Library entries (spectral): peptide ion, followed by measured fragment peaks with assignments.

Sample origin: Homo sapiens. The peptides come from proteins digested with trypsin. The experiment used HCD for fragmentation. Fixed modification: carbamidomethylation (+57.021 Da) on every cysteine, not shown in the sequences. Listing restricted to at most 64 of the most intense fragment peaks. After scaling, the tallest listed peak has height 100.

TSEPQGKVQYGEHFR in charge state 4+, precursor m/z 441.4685
101.071 31 "imm(Q)"
102.055 33 "imm(E)"
102.092 19
110.072 36 "imm(H)"
115.087 32
116.071 39
120.081 11 "imm(F)"
126.055 18
129.102 96
136.075 66 "imm(Y)"
143.081 25
154.049 11
161.092 60 "a_2"
171.076 54 "b_2-H2O"
175.119 44 "y_1"
181.097 20
186.123 27 "internal GK"
189.087 100 "b_2"
198.123 9 "internal PQ-CO"
199.071 8 "internal SE-H2O"
209.091 12
211.009 10
217.081 22 "internal SE"
226.119 45 "internal PQ"
230.127 8 "y_3^2+"
258.664 7
267.121 11
283.139 7 "internal PQG"
285.192 7 "internal GKV"
300.118 11 "b_3-H2O"
322.186 27 "y_2"
323.158 11 "y_5^2+"
326.976 32
337.151 7
343.040 10
368.227 8
378.002 9
391.231 7
404.688 10 "y_6^2+"
459.244 33 "y_3"
459.713 10 "y_7-H2O^2+"
460.202 8 "y_7-NH3^2+"
470.900 11
471.232 19
476.907 20
482.580 67 "y_12^3+"
501.278 9
513.916 7
516.320 11
582.296 8 "y_9^2+"
588.283 17 "y_4"
610.810 38 "y_10^2+"
645.308 69 "y_5"
665.831 21 "y_11-H2O^2+"
666.329 43 "y_11-NH3^2+"
666.822 11
674.837 9 "y_11^2+"
723.363 28 "y_12^2+"
752.357 8
808.372 70 "y_6"
919.404 9 "y_7-NH3"
936.430 36 "y_7"
1035.490 22 "y_8"
1220.604 8 "y_10"
Assignment confidence: confident

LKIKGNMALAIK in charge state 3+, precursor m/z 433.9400
120.081 8
129.102 100 "y_1-H2O"
130.086 17 "y_1-NH3"
136.075 8
143.118 3
147.113 24 "y_1"
157.133 6
159.091 2
175.119 6
185.129 3
197.164 3
208.953 3
210.950 6
214.118 5
242.186 7 "b_2"
249.161 2
256.165 6 "internal ALA"
258.145 3
260.196 7 "y_2"
270.123 6
271.078 2
298.118 5
331.235 9 "y_3"
355.239 7
360.206 2
388.232 6
422.237 3
425.211 2
427.786 6
444.317 9 "y_4"
463.306 6
464.277 2
465.272 2
468.289 2
473.280 11 "y_9^2+"
474.022 2
474.274 3
497.316 2
515.352 12 "y_5"
524.319 3
529.821 6 "y_10^2+"
530.321 7 "y_10^2+ isotope"
535.305 2
538.300 5
541.242 3
551.281 3
593.871 7 "y_11^2+"
615.326 3
646.393 3 "y_6"
651.387 2
652.382 2
654.329 2
669.434 3
686.367 3
799.445 7
817.459 19 "y_8"
856.501 3 "b_8"
895.537 2
927.537 3
945.562 3 "y_9"
946.560 5
1040.634 2 "b_10"
1279.203 2
1293.811 2
Assignment confidence: fairly confident

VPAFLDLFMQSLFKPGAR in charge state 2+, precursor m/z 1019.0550
120.081 5 "imm(F)"
129.103 6
141.103 4 "internal PA-CO"
169.098 14 "internal PA"
169.134 13 "a_2"
175.120 10 "y_1"
186.124 3
197.129 19 "b_2"
250.156 3 "b_3-H2O"
261.160 3 "internal FL"
268.166 21 "b_3"
283.177 3 "internal KPG"
303.178 4 "y_3"
316.167 33 "internal PAF"
376.188 7 "internal FLD"
383.204 5 "y_4-NH3"
387.240 21 "a_4"
400.232 100 "y_4"
401.257 7
415.235 21 "b_4"
427.203 3
429.251 23 "internal PAFL"
442.195 4
498.273 7
500.324 10 "a_5"
526.268 9
528.325 33 "b_5"
539.332 4
544.278 29 "internal PAFLD"
625.337 4 "b_6-H2O"
629.366 4
643.347 26 "b_6"
657.362 14 "internal PAFLDL"
675.396 18 "y_6"
697.886 8 "y_12^2+"
702.396 4
728.436 9 "a_7"
755.401 5 "y_13^2+"
756.432 13 "b_7"
788.480 11 "y_7"
804.433 10
811.942 5 "y_14^2+"
875.511 32 "y_8"
885.478 15 "y_15^2+"
903.502 10 "b_8"
920.996 5 "y_16^2+"
935.475 4
969.522 41 "y_17^2+"
986.547 4 "y_9-NH3"
1003.572 32 "y_9"
1010.053 6 "precursor-H2O^2+"
1010.551 9 "precursor-NH3^2+"
1034.541 4 "b_9"
1063.531 4
1134.613 48 "y_10"
1162.603 4 "b_10"
1264.656 4 "y_11-NH3"
1281.682 53 "y_11"
1394.767 26 "y_12"
1492.766 3 "b_13-NH3"
1509.794 43 "b_13"
1622.879 20 "y_14"
1769.943 5 "y_15"
1840.984 10 "y_16"
Assignment confidence: confident